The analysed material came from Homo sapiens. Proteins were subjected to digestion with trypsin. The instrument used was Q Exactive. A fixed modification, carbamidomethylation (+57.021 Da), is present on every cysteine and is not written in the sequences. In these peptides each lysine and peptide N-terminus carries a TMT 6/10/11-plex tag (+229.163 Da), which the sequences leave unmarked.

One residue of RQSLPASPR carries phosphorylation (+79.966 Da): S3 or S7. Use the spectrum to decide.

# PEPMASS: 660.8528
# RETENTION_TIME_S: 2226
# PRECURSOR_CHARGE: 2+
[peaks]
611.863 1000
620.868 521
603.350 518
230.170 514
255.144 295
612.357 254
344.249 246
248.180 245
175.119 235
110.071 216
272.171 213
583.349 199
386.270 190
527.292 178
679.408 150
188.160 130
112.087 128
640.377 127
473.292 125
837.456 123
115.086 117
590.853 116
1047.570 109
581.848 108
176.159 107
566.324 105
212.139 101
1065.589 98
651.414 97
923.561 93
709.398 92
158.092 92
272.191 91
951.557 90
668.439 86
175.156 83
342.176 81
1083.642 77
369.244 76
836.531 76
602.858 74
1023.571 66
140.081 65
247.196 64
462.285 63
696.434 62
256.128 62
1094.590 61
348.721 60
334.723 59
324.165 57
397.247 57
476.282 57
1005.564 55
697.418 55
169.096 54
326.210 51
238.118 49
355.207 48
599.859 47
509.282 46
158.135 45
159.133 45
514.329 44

When tested against y5 at 527.292 and y6 at 640.377, the placement at S3 holds and the placement at S7 does not. Modification site S3, peptide RQS(ph)LPASPR.

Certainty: 0.99
Interpreted peaks: 611.863 = prec-H3PO4++; 230.170 = cleaved tag; 255.144 = y2-NH3; 175.119 = y1; 272.171 = y2; 583.349 = b3-H3PO4; 386.270 = b1; 527.292 = y5; 112.087 = R-NH3 immonium; 640.377 = y6; 837.456 = y8-H3PO4; 709.398 = y7-H3PO4; 158.092 = y1-NH3; 951.557 = b7-H3PO4; 342.176 = y3-NH3; 696.434 = b4-H3PO4; 256.128 = internal PAS; 348.721 = b4-H3PO4++; 397.247 = b5-H3PO4++; 476.282 = b7-H3PO4++; 238.118 = internal PAS-H2O; 509.282 = y5-H2O; 514.329 = b2